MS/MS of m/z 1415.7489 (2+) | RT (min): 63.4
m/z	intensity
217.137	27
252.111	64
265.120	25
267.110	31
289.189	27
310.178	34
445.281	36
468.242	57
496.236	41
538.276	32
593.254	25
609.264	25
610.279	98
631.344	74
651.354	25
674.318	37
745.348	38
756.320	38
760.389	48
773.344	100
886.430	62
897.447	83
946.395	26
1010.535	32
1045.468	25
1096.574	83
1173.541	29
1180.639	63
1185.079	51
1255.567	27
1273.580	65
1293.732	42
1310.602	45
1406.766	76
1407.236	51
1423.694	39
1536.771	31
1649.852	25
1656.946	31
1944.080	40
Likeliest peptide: MLNHNYIGTEHILLGLIHEGEGVAAK at M+1 (99%)
Elemental formula: C126H201N35O37S
Cleavages seen: 15 of 25
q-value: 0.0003
Protein: ATP-dependent Clp protease ATP-binding subunit ClpC1 (clpC1, A0R574)
Residues: 22-47
Species: Mycolicibacterium smegmatis
Observed mass: 2829.483 Da (M+1 peak)
Residues whose order the peaks leave open: M1-H4, G8-E10, G15-L16, G20-E21, G22-V23, A24-K26
Explained peaks: a2 = 217.137, NH internal = 252.111, EH internal = 267.110, y3 = 289.189, y5 = 445.281, a4 = 468.242, b4 = 496.236, b5-NH3 = 593.254, b5 = 610.279, y7 = 631.344, a6 = 745.348, b6-NH3 = 756.320, y8 = 760.389, b6 = 773.344, b7 = 886.430, y9 = 897.447, y10 = 1010.535, b10 = 1173.541, y12 = 1180.639, y13 = 1293.732, b11 = 1310.602, b12 = 1423.694, b13 = 1536.771, b14 = 1649.852, y16 = 1656.946, y19 = 1944.080

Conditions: The sample material stems from Mycolicibacterium smegmatis MC2 155. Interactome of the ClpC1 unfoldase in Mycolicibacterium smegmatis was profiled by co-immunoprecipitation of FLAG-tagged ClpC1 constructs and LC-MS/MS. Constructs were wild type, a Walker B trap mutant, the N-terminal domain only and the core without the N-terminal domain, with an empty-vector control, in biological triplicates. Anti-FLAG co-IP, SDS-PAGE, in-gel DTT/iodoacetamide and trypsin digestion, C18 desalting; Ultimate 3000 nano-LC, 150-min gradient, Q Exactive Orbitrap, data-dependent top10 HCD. Recorded for this sample: strain: MC2155; treatment: anti-FLAG co-immunoprecipitation. The sample was digested using trypsin. Data acquired on Q Exactive.